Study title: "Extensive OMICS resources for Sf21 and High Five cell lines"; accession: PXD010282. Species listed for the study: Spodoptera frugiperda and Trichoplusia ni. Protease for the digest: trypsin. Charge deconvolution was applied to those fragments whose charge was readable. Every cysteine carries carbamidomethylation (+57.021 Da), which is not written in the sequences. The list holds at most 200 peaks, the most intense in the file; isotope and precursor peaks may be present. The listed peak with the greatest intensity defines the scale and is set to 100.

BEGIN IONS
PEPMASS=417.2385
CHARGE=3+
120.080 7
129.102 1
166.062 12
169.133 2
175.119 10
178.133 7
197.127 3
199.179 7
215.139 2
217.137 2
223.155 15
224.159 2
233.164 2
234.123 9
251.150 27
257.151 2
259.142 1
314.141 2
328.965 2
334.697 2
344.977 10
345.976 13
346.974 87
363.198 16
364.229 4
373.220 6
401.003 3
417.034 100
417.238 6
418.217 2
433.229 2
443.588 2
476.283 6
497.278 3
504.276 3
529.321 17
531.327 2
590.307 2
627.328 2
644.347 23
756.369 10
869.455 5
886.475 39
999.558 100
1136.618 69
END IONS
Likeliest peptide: LHLIEDRPTR
Conf.: near certain, 99%
Chemical formula: C54H92N18O16; Mass error: -0.2 ppm; Share of listed intensity explained: 51%; Backbone bonds with an ion: 7 of 9; Precursor neutral mass: 1248.694 Da; Residues whose order the peaks leave open: I4-E5, P8-T9
Peak annotations: 175.119 [y1], 223.155 [a2], 224.159 [a2 iso1], 251.150 [b2], 259.142 [y2-NH3], 373.220 [y3], 417.238 [prec^3+], 529.321 [y4], 644.347 [y5], 756.369 [y6-NH3], 869.455 [y7-NH3], 886.475 [y7], 999.558 [y8], 1136.618 [y9]